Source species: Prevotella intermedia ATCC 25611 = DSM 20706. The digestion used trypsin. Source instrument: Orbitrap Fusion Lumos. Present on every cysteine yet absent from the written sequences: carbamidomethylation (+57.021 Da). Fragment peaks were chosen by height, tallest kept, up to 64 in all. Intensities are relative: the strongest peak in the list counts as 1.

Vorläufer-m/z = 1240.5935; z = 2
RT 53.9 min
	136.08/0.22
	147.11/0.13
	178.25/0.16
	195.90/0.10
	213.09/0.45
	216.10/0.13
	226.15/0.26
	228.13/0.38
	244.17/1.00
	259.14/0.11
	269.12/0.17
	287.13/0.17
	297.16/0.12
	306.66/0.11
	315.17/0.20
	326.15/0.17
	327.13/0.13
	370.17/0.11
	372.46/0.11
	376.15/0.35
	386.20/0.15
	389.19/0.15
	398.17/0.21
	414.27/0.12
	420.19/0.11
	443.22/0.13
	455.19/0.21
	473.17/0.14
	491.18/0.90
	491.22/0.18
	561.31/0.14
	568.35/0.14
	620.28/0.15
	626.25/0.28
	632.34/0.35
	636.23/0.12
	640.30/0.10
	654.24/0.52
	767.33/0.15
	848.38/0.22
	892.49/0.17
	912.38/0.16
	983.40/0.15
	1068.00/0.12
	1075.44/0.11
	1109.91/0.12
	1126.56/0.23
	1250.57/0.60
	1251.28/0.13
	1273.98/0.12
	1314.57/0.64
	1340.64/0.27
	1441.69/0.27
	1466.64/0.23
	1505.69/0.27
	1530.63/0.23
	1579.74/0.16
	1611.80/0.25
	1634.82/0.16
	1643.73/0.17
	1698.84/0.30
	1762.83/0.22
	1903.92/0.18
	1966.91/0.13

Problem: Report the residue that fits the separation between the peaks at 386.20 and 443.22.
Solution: The observed gap, 57.02, agrees with the residue mass of glycine (G), 57.02.

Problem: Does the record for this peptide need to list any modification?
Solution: Yes. To report: oxidation on M16 and oxidation on M20.

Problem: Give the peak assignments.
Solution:
y1+ +K	147.11
y2+ +P	244.17
y4+ +GI	414.27
y5+ +M(+15.99)	561.31
y6+ +A	632.34
y8+ +FI	892.49
y10+ +SM(+15.99)	1126.56
y13+ +TDY	1505.69
y16+ +SGL	1762.83
y18+ +GF	1966.91
b2+ +VQ	228.13
b3+ +S	315.17
b4+ +A	386.20
b5+ +G	443.22
y2-H2O+	226.15
y6-CH4SO+	568.35
y12-CH4SO+	1340.64
y13-CH4SO+	1441.69
y15-CH4SO+	1611.80
y16-CH4SO+	1698.84
b3-H2O+	297.16
internal SAG	216.10
internal QSA-H2O	269.12
internal QSA	287.13
internal IAM(+15.99)G	389.19
imm(Y)	136.08

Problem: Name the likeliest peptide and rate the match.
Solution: VQSAGAGFSGLTDYSM(+15.99)FIAM(+15.99)GIPK
Estimated probability: 99%
Probable second peptide in the scan: AIPDYDYITDPAAYYEM(+15.99)YYK (2+, m/z 1241.04): y6+ 912.38, y7+ 1075.44, y10+ 1314.57, y12+ 1530.63, y13+ 1643.73